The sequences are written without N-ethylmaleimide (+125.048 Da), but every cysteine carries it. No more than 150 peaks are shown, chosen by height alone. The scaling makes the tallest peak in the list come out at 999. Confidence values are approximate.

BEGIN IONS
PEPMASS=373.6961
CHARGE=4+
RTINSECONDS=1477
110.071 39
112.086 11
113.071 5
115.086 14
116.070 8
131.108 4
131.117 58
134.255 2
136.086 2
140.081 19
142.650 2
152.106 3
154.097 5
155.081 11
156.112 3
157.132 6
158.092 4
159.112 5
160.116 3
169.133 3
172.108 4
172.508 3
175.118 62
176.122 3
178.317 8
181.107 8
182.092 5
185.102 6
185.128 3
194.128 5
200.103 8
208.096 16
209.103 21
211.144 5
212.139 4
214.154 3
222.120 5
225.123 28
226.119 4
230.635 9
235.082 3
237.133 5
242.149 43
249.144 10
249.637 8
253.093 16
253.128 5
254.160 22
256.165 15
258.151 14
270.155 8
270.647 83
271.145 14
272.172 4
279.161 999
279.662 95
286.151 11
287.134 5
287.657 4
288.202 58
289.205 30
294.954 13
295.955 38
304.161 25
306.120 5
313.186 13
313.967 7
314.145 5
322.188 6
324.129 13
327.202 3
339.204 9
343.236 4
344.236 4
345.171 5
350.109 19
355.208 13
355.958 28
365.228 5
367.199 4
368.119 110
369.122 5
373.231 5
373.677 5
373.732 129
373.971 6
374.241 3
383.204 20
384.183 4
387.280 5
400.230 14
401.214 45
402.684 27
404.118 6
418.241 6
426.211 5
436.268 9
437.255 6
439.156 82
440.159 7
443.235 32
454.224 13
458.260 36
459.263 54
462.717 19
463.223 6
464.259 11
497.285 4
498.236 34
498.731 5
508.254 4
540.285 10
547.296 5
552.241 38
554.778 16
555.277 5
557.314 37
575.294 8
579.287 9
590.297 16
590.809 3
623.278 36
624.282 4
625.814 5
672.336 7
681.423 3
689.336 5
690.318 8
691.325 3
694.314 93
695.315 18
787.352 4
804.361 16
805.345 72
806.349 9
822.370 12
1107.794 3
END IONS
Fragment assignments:
y1: 175.118
y2: 304.161
y3 2+: 230.635
y4: 557.314
y4 2+: 279.161
y5: 672.336
y7 2+: 462.717
y8 2+: 498.236
y9 2+: 554.778
y10 2+: 590.297
y11 2+: 625.814
b2: 242.149
b3: 313.186
y1-NH3: 158.092
y2-H2O: 286.151
y2-NH3: 287.134
y3-NH3: 443.235
y3-NH3 2+: 222.120
y4-NH3: 540.285
y4-H2O 2+: 270.155
y4-NH3 2+: 270.647
b2-NH3: 225.123
b4-NH3: 367.199
a2: 214.154
int(AL-CO): 157.132
int(QA-CO): 172.108
int(AH-CO): 181.107
int(AL): 185.128
int(QA): 200.103
int(AH): 209.103
int(HD): 253.093
int(PR): 254.160
int(AAL): 256.165
int(LAH): 322.188
int(AHD): 324.129
int(AALA): 327.202
int(HDD): 368.119
int(PRE): 383.204
int(AHDD): 439.156
imm H: 110.071
imm R-NH3: 112.086
y1 M+1: 176.122
y4 2+ M+1: 279.662
int(HDD) M+1: 369.122
int(AHDD) M+1: 440.159
y7 2+ M+1: 463.223
y9 2+ M+1: 555.277
Peptide call: LQAALAHDDPRER 99%
Chemical formula: C62H102N22O21 | Calculated monoisotopic mass: 1490.7590 Da | Precursor mass error: -2.5 ppm | Intensity explained: 61% | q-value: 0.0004 | Protein: BY PROTMAP: gi|647401714|emb|CDR48069.1| RHTO0S16e00606g1_1 [Rhodosporidium toruloides] (FGENESH: predicted gene_9.131, A0A0K3CGU6) | Position in protein: 11-23 | Protein's organism: Rhodotorula toruloides | Neutral mass: 1490.755 Da | Order not shown by the fragments: L1-Q2, H7-D8

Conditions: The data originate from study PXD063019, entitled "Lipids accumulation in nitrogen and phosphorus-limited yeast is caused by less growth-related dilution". The study's record names Yarrowia lipolytica and Rhodotorula toruloides. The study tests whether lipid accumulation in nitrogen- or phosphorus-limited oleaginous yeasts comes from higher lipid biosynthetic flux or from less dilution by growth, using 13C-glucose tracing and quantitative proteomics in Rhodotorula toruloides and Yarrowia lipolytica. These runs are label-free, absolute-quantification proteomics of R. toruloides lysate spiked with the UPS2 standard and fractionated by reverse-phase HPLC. Recorded for this sample: strain: IFO0880; material: cells; method: label-free data-dependent acquisition, Orbitrap Fusion Lumos. Proteins were cut into peptides with trypsin. Peptides were fragmented with HCD.